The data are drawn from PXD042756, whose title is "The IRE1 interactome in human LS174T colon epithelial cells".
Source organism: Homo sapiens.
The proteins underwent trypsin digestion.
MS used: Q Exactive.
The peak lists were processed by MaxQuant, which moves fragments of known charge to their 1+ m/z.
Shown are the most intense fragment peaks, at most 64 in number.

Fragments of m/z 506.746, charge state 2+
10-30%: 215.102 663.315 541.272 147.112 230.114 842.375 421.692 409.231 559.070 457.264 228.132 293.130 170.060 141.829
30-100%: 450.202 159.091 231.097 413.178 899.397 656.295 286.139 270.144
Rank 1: LGWDHQEK (confidence 99%)
Modifications: none; Chemical formula: C45H65N13O14; Calculated monoisotopic mass: 1011.4774 Da; Protein match: Src substrate cortactin (CTTN, Q14247); Species: Homo sapiens; Neutral mass: 1011.477 Da; Specificity: one end was not made by the enzyme
Marked peaks: 147.112 y_1, 541.272 y_4, 656.295 y_5, 842.375 y_6, 421.692 y_6 2+, 899.397 y_7, 450.202 y_7 2+, 413.178 y_6-NH3 2+, 159.091 imm W